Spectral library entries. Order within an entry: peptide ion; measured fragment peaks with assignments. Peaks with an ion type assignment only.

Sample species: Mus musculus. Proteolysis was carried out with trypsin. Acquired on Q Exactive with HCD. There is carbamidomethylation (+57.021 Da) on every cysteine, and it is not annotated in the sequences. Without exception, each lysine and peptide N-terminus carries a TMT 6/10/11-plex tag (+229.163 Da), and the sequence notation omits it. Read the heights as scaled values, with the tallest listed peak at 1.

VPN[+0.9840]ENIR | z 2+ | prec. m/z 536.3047
[102.056,0.03] imm(E),
[112.087,0.05] imm(R-NH3),
[158.093,0.11] y1-NH3,
[175.119,0.42] y1,
[213.087,0.07] internal-PN[+0.9840],
[230.170,1.00] whole tag,
[244.093,0.04] internal-EN,
[271.177,0.06] y2-NH3,
[288.203,0.14] y2,
[301.244,0.42] a1,
[329.239,0.47] b1,
[342.129,0.05] internal-PN[+0.9840]E,
[385.220,0.05] y3-NH3,
[402.246,0.13] y3,
[456.173,0.11] internal-PN[+0.9840]EN,
[513.279,0.04] y4-H2O,
[531.289,0.43] y4,
[541.318,0.23] b3,
[569.257,0.04] internal-PN[+0.9840]ENI,
[670.361,0.09] b4,
[726.343,0.04] y6-NH3,
[743.368,0.26] y6,
[756.412,0.03] a5,
[784.404,0.13] b5
Conf.: 99%

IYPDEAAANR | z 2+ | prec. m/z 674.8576
[102.056,0.04] imm(E),
[112.087,0.04] imm(R-NH3),
[158.093,0.07] y1-NH3,
[175.119,0.21] y1,
[213.087,0.05] internal-PD,
[230.170,1.00] whole tag,
[272.136,0.07] y2-NH3,
[315.260,0.25] a1,
[342.130,0.05] internal-PDE,
[343.255,0.35] b1,
[413.167,0.05] internal-PDEA,
[478.323,0.06] a2,
[502.274,0.15] y5,
[506.319,0.21] b2,
[631.316,0.30] y6,
[718.397,0.14] b4,
[843.397,0.13] y8,
[847.441,0.09] b5,
[918.477,0.05] b6,
[1006.459,0.10] y9
Conf.: 99%